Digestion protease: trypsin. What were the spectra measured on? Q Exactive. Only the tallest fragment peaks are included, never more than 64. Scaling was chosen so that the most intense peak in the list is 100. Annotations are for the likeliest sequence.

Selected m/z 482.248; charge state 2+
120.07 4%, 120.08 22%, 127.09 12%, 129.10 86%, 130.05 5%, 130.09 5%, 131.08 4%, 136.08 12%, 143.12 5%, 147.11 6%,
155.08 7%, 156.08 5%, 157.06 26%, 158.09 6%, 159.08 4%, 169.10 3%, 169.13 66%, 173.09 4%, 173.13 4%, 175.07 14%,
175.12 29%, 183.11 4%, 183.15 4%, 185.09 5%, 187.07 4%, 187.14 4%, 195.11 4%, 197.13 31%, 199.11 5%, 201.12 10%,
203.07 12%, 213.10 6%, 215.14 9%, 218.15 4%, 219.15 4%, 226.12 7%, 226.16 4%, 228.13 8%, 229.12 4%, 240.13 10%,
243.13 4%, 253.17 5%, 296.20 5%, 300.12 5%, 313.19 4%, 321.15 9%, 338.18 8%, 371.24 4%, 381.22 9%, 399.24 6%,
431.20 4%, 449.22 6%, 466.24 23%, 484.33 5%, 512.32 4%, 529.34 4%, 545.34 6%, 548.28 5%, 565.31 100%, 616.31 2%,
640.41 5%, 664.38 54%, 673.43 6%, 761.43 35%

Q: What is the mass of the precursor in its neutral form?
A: 962.481 Da, where the mass equals 2 times (m/z − 1.00728).

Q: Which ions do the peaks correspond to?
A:
immonium Y: 136.08
y1-NH3: 158.09
int. PV-CO: 169.13
a2: 175.07
y1: 175.12
int. PV: 197.13
b2: 203.07
int. VQ: 228.13
int. PVV: 296.20
b3: 300.12
y2-NH3: 321.15
y2: 338.18
y6 2+: 381.22
y3: 466.24
y4-NH3: 548.28
y4: 565.31
y5: 664.38
y6: 761.43

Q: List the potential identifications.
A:
1. SDPVVQYR - very strong, 99%

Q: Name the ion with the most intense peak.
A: The ion y4 accounts for m/z 565.31: the last 4 residues (VQYR), charge 1+.

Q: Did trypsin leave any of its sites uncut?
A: Zero.